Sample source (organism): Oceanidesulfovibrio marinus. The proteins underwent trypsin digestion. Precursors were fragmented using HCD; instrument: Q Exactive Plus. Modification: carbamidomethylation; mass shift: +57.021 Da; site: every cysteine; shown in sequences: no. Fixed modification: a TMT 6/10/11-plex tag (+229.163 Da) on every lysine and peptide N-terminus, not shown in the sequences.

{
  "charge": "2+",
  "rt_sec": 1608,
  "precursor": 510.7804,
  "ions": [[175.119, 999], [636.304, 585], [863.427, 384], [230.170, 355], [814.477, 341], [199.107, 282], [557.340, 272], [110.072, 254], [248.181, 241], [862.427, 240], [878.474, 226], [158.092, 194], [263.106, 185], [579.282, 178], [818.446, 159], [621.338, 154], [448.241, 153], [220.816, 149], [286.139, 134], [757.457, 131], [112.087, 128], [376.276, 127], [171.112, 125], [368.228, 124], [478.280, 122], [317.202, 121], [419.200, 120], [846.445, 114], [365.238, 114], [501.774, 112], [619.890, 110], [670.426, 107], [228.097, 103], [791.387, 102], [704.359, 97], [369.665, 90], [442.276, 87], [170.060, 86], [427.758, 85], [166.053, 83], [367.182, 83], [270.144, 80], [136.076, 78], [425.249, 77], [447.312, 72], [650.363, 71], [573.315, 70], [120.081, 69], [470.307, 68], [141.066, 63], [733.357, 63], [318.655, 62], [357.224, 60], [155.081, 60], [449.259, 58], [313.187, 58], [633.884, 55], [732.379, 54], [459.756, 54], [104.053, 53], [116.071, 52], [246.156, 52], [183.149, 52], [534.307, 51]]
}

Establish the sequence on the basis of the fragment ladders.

In neutral form, the 2+ precursor at m/z 510.7804 has a mass of 1019.546 Da.

For the y series, read from the C-terminus and start from water plus a proton (19.018):
y1 175.119: +156.101 = R
y ion 442.276: +267.157 = a gap, left open
y ion 573.315: +131.039 = M
y ion 704.359: +131.044 = M
Mass difference, last y ion to MH+: 316.19 = S with the terminal +229.16

b series, N-terminal residue first, counted from a proton (1.007):
b1 317.202: +316.195 = S with the terminal +229.16
b2 448.241: +131.039 = M
b3 579.282: +131.041 = M
b4 636.304: +57.022 = G
b5 733.357: +97.053 = P
b6 846.445: +113.088 = L/I
Spacing between the final b ion and MH+ minus water: 156.10 = R

The match is the peptide SMMGPLR. Its calculated mass is 1019.546 Da. The steps do not tell L from I, so the letters chosen there are not shown by the ladders.

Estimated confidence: 0.99
Labelled peaks: 175.119 [y1], 636.304 [b4], 230.170 [whole tag], 158.092 [y1-NH3], 579.282 [b3], 818.446 [a6], 448.241 [b2], 112.087 [Imm-R-NH3], 368.228 [y3-NH3], 317.202 [b1], 846.445 [b6], 501.774 [prec-H2O 2+], 704.359 [y6], 442.276 [y4], 425.249 [y4-NH3], 573.315 [y5], 733.357 [b5], 104.053 [Imm-M]